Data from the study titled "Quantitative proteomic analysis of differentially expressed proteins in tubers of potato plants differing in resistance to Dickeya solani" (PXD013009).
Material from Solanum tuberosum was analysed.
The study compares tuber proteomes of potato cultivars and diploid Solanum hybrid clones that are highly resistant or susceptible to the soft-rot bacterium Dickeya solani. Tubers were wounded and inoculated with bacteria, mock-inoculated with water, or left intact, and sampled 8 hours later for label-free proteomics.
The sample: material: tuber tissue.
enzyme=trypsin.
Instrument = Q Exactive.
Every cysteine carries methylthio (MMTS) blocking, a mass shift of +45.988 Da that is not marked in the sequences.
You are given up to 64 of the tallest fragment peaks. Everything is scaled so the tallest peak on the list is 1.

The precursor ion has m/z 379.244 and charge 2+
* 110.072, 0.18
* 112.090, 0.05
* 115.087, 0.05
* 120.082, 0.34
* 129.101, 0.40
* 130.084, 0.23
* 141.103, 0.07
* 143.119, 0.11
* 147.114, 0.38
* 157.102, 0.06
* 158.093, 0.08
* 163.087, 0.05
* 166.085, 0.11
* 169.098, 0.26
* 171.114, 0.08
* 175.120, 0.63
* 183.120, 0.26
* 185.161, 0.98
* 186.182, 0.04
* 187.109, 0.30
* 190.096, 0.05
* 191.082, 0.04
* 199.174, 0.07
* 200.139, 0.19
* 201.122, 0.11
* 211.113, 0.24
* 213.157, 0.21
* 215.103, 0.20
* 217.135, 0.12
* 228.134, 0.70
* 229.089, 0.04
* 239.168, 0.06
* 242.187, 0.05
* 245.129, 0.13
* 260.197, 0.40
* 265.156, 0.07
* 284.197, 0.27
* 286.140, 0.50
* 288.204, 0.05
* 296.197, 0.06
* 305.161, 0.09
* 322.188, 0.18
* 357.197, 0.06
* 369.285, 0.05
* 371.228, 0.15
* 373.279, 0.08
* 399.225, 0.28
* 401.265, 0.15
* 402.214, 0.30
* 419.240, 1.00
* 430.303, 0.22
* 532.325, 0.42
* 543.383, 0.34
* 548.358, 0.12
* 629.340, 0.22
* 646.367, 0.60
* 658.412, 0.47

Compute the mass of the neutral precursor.
756.473 Da = 2 × (m/z − 1.00728).

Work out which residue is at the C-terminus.
Lysine (K).

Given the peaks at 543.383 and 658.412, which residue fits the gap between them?
Observed 115.029, residue mass 115.027, matched to aspartate (D).

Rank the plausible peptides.
1. VDLGLIK (high, 95%)

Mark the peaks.
147.114 is y1 | 260.197 is y2 | 373.279 is y3 | 430.303 is y4 | 543.383 is y5 | 658.412 is y6 | 215.103 is b2 | 129.101 is y1-H2O | 130.084 is y1-NH3 | 242.187 is y2-H2O | 187.109 is a2 | 284.197 is internal LGL | 286.140 is internal DLG | 399.225 is internal DLGL